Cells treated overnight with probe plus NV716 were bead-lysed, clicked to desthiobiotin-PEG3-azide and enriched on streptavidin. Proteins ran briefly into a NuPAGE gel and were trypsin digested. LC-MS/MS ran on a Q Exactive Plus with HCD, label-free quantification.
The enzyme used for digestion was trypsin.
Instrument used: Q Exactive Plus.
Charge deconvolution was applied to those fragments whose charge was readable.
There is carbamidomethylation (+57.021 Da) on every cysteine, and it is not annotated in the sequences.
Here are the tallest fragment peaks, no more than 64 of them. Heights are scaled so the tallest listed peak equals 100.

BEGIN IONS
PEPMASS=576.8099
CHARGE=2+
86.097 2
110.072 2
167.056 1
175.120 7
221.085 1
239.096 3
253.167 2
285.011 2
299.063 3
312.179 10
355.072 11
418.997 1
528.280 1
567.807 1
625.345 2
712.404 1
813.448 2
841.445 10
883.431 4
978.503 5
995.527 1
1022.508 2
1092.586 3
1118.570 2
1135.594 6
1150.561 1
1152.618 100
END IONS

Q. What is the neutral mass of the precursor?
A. The m/z less the proton mass (1.00728), all multiplied by 2, is 1151.605 Da.

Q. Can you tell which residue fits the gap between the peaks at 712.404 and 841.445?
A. The residue mass of glutamate (E) is 129.043, which matches the gap of 129.041.

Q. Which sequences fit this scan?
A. LREELAEHR
Estimated probability: 99%

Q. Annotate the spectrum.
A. y1 = 175.120, y2 = 312.179, y5 = 625.345, y7 = 883.431, b4 = 528.280, b6 = 712.404, b7 = 841.445, b8 = 978.503, y8-17 = 1022.508, b2-17 = 253.167, a7 = 813.448, precursor-18^2+ = 567.807, precursor = 1152.618, imm L/I = 86.097, imm H = 110.072

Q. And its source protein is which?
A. Formate acetyltransferase (pflB, A0A7H8UCN3), residues 224 to 232.

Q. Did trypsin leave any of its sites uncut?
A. missed=1; after R2.

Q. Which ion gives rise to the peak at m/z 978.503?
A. That peak, m/z 978.503, is b8: the first 8 residues (LREELAEH), charge 1+.